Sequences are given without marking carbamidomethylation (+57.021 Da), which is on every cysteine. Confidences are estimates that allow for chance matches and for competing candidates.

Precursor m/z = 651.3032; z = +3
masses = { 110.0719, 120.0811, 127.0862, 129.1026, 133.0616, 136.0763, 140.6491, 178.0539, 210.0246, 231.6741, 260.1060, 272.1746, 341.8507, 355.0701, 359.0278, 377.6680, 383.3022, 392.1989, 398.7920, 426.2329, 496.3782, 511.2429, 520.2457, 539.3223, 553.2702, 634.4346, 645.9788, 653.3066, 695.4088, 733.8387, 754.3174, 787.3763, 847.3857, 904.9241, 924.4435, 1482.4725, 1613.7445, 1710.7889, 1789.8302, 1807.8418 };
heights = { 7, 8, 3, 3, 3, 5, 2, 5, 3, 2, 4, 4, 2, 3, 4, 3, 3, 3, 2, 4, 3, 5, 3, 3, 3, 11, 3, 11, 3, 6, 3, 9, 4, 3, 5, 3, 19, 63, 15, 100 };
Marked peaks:
mz,ion
553.2702,y5
787.3763,y7 +SF
924.4435,y8 +H
733.8387,y13²⁺
1613.7445,y14 +F
1710.7889,y15 +P
1807.8418,y16 +P
847.3857,y15-NH3²⁺
1789.8302,y16-H2O
653.3066,b7-H2O
110.0719,imm(H)
120.0811,imm(F)
136.0763,imm(Y)
Matches:
1. SGPPFANVEEHSFSYGAR (very likely, 90%)
Elemental formula: C87H122N24O28 | Mass error: +0.9 ppm | Backbone bonds with an ion: 7 of 17 | Taxon: Homo sapiens | Termini: one end was not made by the enzyme | Order taken from the database: S1-G2, A6-E10, S12-F13, S14-R18

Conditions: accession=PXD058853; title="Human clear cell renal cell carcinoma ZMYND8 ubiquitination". Sample source (organism): Homo sapiens. Sample details: strain: HEK293T; material: cell lysate immunoprecipitate; genotype: overexpression of tagged ZMYND8, ubiquitin and SPOP. The enzyme used for digestion was trypsin. Instrument used: LTQ Orbitrap Elite. The software merged each recognised isotope cluster into one peak at charge 1.